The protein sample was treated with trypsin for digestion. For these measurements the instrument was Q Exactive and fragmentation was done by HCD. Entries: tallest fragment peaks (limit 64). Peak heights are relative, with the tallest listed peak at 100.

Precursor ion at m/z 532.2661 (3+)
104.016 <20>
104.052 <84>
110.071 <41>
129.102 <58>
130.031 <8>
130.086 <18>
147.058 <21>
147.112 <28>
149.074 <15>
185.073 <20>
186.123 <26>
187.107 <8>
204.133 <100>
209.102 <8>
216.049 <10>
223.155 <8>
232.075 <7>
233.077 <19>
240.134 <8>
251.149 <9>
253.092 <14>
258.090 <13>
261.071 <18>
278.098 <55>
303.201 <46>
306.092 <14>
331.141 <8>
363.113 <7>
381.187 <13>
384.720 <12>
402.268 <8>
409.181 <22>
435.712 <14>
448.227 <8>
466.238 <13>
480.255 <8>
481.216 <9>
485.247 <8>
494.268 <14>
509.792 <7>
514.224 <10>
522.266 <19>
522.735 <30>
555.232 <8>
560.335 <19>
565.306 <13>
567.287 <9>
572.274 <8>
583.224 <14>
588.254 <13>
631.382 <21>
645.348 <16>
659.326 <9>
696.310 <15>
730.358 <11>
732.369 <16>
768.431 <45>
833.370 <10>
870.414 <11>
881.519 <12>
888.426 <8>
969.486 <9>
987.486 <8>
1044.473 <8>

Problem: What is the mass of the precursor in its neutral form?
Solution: Taking the proton mass 1.00728 off the m/z and then multiplying by 3 gives 1593.776 Da.

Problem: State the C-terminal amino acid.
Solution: K (lysine).

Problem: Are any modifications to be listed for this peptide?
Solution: Yes. To be listed: propionamide on C2.

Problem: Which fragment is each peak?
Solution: y_1 = 147.112 | y_2 = 204.133 | y_3 = 303.201 | y_4 = 402.268 | y_6 = 560.335 | y_8 = 768.431 | y_8^2 = 384.720 | y_9 = 881.519 | y_10^2 = 509.792 | y_13^2 = 645.348 | y_14^2 = 732.369 | b_2 = 306.092 | b_3 = 363.113 | y_1-H2O = 129.102 | y_1-NH3 = 130.086 | y_2-H2O = 186.123 | y_2-NH3 = 187.107 | b_11-H2O^2 = 588.254 | a_2 = 278.098 | int HA = 209.102 | int HI-CO = 223.155 | int C[Propionamide]G = 232.075 | int HI = 251.149 | int DH = 253.092 | int C[Propionamide]GV = 331.141 | int GVDH = 409.181 | Imm-M = 104.052 | Imm-H = 110.071

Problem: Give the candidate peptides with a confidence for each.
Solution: MC[Propionamide]GVDHIHAGTVVGK (prob. 90%)